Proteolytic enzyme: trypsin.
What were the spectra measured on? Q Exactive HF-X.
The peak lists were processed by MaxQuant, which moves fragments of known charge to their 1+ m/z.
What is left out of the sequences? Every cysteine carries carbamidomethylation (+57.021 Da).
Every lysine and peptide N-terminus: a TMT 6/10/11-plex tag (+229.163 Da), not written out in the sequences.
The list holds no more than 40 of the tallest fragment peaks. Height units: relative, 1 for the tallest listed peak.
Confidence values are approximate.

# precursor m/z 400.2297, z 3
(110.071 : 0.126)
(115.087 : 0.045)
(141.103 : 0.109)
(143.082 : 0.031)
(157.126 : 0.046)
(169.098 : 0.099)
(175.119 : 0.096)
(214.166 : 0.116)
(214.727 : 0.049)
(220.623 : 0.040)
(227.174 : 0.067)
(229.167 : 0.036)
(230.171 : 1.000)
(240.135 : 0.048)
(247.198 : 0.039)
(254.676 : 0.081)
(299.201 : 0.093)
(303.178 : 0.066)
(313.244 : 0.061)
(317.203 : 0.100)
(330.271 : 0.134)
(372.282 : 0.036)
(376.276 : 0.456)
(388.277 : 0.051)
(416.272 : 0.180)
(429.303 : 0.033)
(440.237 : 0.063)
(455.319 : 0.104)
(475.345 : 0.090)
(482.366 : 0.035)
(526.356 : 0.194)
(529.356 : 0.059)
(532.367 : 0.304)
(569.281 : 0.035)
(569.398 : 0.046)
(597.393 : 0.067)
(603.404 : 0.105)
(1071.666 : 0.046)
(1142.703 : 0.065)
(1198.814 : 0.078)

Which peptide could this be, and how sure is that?
SVLTEHQR (99%)

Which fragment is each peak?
{"imm(H)": 110.071, "y1": 175.119, "y3++": 220.623, "whole tag": 230.171, "y2": 303.178, "b1": 317.203, "a2": 388.277, "b2": 416.272, "y3": 440.237, "b3": 529.356, "y4": 569.281}

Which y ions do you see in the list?
y1, y2, y3 and y4.